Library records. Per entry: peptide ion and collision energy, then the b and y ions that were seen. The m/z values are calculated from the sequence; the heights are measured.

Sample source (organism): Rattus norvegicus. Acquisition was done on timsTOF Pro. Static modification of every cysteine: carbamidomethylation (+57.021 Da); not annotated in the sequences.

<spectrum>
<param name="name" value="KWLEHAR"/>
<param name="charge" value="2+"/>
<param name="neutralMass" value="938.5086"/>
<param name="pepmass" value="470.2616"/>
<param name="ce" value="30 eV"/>
<mass>811.4210 694.3671 625.3416 512.2576 428.2656 383.2150 246.1561</mass>
<intensity>100 9 88 65 29 26 24</intensity>
<label>"y6" "b5" "y5" "y4" "b3" "y3" "y2"</label>
</spectrum>

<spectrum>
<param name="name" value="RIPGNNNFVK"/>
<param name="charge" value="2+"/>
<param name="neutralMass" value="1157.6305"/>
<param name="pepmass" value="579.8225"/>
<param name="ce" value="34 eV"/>
<mass>1012.5323 1002.5367 913.4639 889.4526 792.3999 766.3954 735.3784 652.3525 538.3096 507.2926 424.2667 393.2496 270.1924 246.1812</mass>
<intensity>78 70 100 75 45 71 52 78 51 52 68 75 63 100</intensity>
<label>"b9" "y9" "b8" "y8" "y7" "b7" "y6" "b6" "b5" "y4" "b4" "y3" "b2" "y2"</label>
</spectrum>

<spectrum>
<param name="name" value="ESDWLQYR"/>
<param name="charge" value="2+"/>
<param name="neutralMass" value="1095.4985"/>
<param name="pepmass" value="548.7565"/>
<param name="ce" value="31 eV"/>
<mass>967.4632 880.4312 765.4042 579.3250 466.2408 332.1088</mass>
<intensity>16 30 99 99 100 38</intensity>
<label>"y7" "y6" "y5" "y4" "y3" "b3"</label>
</spectrum>

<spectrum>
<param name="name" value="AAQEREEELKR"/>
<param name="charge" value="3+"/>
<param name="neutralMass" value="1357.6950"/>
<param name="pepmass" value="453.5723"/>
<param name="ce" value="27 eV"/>
<mass>943.4116 803.4258 685.3264 644.3362 608.8177 545.3406 544.7884 480.2671 416.2980</mass>
<intensity>19 17 4 57 100 12 27 33 9</intensity>
<label>"b8" "y6" "b6" "y10++" "y9++" "y4" "y8++" "y7++" "y3"</label>
</spectrum>

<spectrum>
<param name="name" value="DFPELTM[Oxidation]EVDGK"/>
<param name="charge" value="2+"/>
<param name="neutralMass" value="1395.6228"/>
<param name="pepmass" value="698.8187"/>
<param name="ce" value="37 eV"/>
<mass>1134.5347 1037.4819 908.4393 795.3553 694.3076 602.2820 489.1980 360.1554</mass>
<intensity>25 6 75 15 37 21 32 100</intensity>
<label>"y10" "y9" "y8" "y7" "y6" "b5" "b4" "b3"</label>
</spectrum>

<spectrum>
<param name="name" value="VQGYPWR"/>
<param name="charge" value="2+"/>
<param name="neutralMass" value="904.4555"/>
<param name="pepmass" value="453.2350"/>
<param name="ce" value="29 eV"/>
<mass>806.3944 678.3358 621.3143 458.2510 285.1557</mass>
<intensity>17 71 44 100 63</intensity>
<label>"y6" "y5" "y4" "y3" "b3"</label>
</spectrum>

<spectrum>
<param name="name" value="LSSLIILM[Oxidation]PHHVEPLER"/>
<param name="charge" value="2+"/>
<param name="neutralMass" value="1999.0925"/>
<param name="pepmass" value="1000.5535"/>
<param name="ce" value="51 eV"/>
<mass>1486.8086 1373.6995 1357.7661 879.4683 742.4094 643.3409 627.4076</mass>
<intensity>49 95 39 55 100 72 100</intensity>
<label>"b13" "y11" "b12" "y7" "y6" "y5" "b6"</label>
</spectrum>

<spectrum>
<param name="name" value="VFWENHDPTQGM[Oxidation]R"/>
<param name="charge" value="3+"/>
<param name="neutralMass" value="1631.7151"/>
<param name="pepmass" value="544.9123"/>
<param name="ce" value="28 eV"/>
<mass>957.4207 928.3948 820.3618 767.3306 705.3348 693.7964 600.7567 536.2355 247.1441</mass>
<intensity>14 13 3 33 34 100 32 28 30</intensity>
<label>"y8" "b7" "y7" "y12++" "y6" "y11++" "y10++" "y9++" "b2"</label>
</spectrum>

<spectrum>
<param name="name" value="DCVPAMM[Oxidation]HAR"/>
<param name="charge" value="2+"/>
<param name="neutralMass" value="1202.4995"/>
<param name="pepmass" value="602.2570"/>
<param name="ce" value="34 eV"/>
<mass>928.4492 829.3807 732.3280 661.2909 530.2504 472.1860 276.0649</mass>
<intensity>30 100 30 21 29 19 24</intensity>
<label>"y8" "y7" "y6" "y5" "y4" "b4" "b2"</label>
</spectrum>

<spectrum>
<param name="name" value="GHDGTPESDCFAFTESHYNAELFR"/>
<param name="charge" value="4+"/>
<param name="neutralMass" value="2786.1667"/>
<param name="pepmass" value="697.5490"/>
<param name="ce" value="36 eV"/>
<mass>1513.7070 1366.6385 1203.4371 1136.5483 1112.4373 1056.3688 1049.5164 1047.4547 1003.9387 946.4252 912.4574 896.3381 866.4099 792.8757 757.3572 749.3940 694.2791 683.8229 637.7408 635.3511 633.2991 602.2222 568.7778 565.2365 564.3140 528.6880 468.1837 435.2714 391.1592 347.6432 195.0876</mass>
<intensity>7 7 13 37 6 13 29 62 58 37 46 37 33 70 42 31 31 62 53 21 52 50 30 66 49 78 100 36 46 12 41</intensity>
<label>"y12" "y11" "b11" "y9" "b20++" "b10" "y8" "y17++" "y16++" "y15++" "y7" "b9" "y14++" "y13++" "y12++" "y6" "b7" "y11++" "b12++" "y5" "y10++" "b11++" "y9++" "b6" "y4" "b10++" "b5" "y3" "b8++" "b7++" "b2"</label>
</spectrum>

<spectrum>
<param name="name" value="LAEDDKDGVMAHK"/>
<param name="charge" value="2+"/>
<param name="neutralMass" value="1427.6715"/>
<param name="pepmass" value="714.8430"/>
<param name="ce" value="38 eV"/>
<mass>1145.5143 1115.5150 1000.4880 943.4367 885.4611 787.3469 757.3661 642.3392 544.2249 486.2493 355.2088 284.1717</mass>
<intensity>51 27 72 98 40 24 23 73 62 91 75 100</intensity>
<label>"b11" "y10" "y9" "b9" "y8" "b7" "y7" "y6" "b5" "y4" "y3" "y2"</label>
</spectrum>